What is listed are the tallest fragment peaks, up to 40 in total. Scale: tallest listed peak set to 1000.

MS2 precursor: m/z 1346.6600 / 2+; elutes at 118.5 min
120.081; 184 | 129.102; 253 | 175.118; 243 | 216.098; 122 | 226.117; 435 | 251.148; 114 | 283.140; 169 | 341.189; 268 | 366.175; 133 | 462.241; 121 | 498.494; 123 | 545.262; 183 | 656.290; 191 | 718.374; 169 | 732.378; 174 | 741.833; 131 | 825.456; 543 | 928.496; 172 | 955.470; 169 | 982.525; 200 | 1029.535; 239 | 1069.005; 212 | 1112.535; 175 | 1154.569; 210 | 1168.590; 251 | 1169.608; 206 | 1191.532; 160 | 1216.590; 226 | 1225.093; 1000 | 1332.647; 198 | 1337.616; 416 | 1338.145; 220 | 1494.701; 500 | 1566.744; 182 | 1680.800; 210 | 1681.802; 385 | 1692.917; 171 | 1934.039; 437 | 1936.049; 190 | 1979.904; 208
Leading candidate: ELPQGTSGQLWYYGEHLFMLHGK as its M+1 isotope
P(correct): 0.90
Mods: none; Theoretical neutral mass: 2690.2951 Da; Intensity explained: 45%; Protein: Nucleolar protein 11 (NOL11, Q9H8H0); Precursor neutral mass: 2691.305 Da (M+1 peak)
Peak identities: 1225.09 is y(21)²⁺, 1494.70 is y(12), 1337.62 is prec-NH3²⁺, 1681.80 is y(13) 13C, 341.19 is y(3), 129.10 is y(1)-H2O, 1168.59 is y(10), 1216.59 is y(21)-NH3²⁺, 1680.80 is y(13), 982.53 is y(8), 120.08 is imm. F, 1112.54 is y(19)²⁺, 732.38 is y(6), 283.14 is int. PQG

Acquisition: The sample was taken from Homo sapiens. Experimental condition: run type: fraction series; strain: HEK293; material: cells; dose: 1 mg peptide; fraction: 04. Protein digestion was performed with trypsin. Precursors were fragmented using HCD.